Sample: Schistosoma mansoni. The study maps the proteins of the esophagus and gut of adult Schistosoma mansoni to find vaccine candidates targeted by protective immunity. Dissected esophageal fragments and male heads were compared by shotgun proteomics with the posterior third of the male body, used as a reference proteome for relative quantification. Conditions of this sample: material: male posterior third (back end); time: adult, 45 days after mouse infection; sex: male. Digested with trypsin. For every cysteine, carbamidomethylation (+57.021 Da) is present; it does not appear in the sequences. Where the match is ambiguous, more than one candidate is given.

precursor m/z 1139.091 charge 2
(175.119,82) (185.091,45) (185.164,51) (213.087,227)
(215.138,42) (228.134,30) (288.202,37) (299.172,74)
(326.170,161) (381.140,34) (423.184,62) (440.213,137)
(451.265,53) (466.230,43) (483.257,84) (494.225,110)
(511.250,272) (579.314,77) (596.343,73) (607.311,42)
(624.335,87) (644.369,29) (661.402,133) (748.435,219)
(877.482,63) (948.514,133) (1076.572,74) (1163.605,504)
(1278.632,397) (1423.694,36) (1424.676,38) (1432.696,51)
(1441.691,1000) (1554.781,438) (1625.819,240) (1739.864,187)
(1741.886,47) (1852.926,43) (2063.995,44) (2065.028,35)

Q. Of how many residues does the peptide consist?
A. Number of residues: 20.

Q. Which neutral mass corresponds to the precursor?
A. Mass (neutral) 2276.167 Da, computed as (m/z − 1.00728) × 2.

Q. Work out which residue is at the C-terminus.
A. R = arginine.

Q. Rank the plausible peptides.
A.
1. LVPDLNAIYDSQAESPIYLR: high, 99%

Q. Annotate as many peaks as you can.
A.
| m/z | ion |
|---|---|
| 175.119 | y(1) |
| 185.091 | int(SP) |
| 185.164 | a(2) |
| 213.087 | int(PD) |
| 228.134 | int(LN) |
| 288.202 | y(2) |
| 299.172 | int(LNA) |
| 326.170 | int(PDL) |
| 440.213 | int(PDLN) |
| 451.265 | y(3) |
| 511.250 | int(PDLNA) |
| 624.335 | int(PDLNAI) |
| 644.369 | y(5)-NH3 |
| 661.402 | y(5) |
| 748.435 | y(6) |
| 877.482 | y(7) |
| 948.514 | y(8) |
| 1076.572 | y(9) |
| 1163.605 | y(10) |
| 1278.632 | y(11) |
| 1423.694 | y(12)-H2O |
| 1424.676 | y(12)-NH3 |
| 1441.691 | y(12) |
| 1554.781 | y(13) |
| 1625.819 | y(14) |
| 1739.864 | y(15) |
| 1852.926 | y(16) |
| 2065.028 | y(18) |

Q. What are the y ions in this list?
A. y1, y2, y3, y5, y6, y7, y8, y9, y10, y11, y12, y13, y14, y15, y16 and y18.